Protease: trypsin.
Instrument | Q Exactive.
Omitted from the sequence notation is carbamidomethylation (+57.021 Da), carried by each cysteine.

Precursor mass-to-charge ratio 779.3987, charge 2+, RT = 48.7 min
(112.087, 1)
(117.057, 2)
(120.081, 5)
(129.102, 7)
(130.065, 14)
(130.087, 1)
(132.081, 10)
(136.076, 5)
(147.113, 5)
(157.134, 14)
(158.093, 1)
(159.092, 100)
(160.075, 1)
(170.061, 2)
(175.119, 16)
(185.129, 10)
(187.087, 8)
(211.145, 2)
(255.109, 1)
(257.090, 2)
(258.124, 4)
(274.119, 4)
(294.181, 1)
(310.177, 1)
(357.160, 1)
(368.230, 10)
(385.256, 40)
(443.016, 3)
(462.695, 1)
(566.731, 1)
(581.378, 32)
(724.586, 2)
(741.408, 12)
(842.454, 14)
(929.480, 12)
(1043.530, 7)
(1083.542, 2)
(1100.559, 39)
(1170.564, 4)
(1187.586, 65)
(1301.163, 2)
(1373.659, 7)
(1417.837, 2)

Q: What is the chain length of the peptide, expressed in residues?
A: 14 residues.

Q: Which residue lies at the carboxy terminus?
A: Arginine, written R.

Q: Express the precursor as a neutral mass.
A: With 1.00728 as the proton mass, (m/z − 1.00728) × 2 = 1556.783 Da.

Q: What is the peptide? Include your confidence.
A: LAWSGNSTCPVPIR (high)

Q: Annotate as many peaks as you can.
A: 159.092 is immonium W; 1187.586 is y11+; 385.256 is y3+; 1100.559 is y10+; 581.378 is y5+; 175.119 is y1+; 842.454 is y7+; 157.134 is a2+; 929.480 is y8+; 741.408 is y6+; 368.230 is y3-NH3+; 185.129 is b2+; 1373.659 is y12+; 1043.530 is y9+; 1170.564 is y11-NH3+; 258.124 is AW internal; 274.119 is WS internal; 211.145 is PI internal; 158.093 is y1-NH3+; 357.160 is CPV internal; 294.181 is PVP internal; 112.087 is immonium R-NH3

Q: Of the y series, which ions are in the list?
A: y1, y3, y5, y6, y7, y8, y9, y10, y11 and y12.

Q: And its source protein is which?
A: NAD kinase (ppnK, A0A0B7GUI0, Treponema phagedenis), residues 277 to 290.

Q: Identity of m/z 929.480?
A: The identity of the m/z 929.480 peak is y8+: the last 8 residues (STCPVPIR), charge 1+.

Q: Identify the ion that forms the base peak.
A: Assignment for m/z 159.092: immonium W, i.e. the immonium ion of tryptophan.